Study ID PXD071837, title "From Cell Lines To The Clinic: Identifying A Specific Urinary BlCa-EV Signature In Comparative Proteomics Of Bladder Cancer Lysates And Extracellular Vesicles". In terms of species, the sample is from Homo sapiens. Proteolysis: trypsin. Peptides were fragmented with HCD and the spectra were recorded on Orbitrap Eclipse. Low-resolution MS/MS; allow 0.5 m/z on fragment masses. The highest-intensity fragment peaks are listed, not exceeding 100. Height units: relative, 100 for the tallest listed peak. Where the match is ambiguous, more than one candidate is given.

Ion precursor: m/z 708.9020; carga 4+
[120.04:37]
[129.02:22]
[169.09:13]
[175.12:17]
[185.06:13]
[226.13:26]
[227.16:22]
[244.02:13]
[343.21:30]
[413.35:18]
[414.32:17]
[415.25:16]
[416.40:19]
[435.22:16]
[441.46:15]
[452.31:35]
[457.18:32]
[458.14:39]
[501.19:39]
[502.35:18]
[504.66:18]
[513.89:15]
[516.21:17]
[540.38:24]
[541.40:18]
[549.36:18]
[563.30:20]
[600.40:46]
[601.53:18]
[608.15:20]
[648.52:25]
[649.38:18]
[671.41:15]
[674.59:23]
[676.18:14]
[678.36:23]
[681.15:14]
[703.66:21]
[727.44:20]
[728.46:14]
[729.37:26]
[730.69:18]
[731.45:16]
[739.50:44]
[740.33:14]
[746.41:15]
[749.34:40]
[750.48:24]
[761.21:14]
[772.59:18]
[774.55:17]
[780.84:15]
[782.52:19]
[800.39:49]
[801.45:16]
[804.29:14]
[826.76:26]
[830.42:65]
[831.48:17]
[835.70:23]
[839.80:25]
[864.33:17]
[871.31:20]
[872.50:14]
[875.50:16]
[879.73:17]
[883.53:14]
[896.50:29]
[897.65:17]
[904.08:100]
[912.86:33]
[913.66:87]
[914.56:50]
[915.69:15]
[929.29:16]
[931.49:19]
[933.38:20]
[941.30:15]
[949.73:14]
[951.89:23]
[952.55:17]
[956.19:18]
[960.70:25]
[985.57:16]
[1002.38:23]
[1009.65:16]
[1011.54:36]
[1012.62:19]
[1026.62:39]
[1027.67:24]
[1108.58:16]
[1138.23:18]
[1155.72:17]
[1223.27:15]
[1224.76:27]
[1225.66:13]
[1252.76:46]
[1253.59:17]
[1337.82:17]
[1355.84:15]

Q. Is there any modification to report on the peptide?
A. No modification to report.

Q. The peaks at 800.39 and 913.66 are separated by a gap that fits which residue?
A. A gap of 113.27 fits leucine or isoleucine (L/I), residue mass 113.08.

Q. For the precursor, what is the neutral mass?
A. The neutral mass is 2831.579 Da, from (m/z − 1.00728) × 4.

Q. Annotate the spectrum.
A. 343.21 is y3+ +PVK, 501.19 is y5+ +SA, 600.40 is y6+ +V, 729.37 is y7+ +E, 830.42 is y8+ +T, 1252.76 is y12+, 739.50 is y14++ +PK, 960.70 is y18++, 540.38 is b5+, 671.41 is b6+ +M, 800.39 is b7+ +E, 913.66 is b8+ +L, 457.18 is b8++, 1355.84 is b12+, 952.55 is b17++, 513.89 is b9++ or y10++, 678.36 is b12++ or y19+++, 839.80 is y16++ or b15++, 904.08 is y17++ or b16++, 1026.62 is y10+ or b9+, 1155.72 is y11+ or b10+, 601.53 is y6+ iso1, 801.45 is b7+ iso1, 831.48 is y8+ iso1, 914.56 is b8+ iso1, 1253.59 is y12+ iso1

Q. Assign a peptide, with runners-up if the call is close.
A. KLQGIMELIESIPKPEPVTEVSAPVK - 98%

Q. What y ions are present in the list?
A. y3, y5, y6, y7, y8, y12, y14 and y18.

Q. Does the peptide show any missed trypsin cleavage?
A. Uncut after K1; total 1.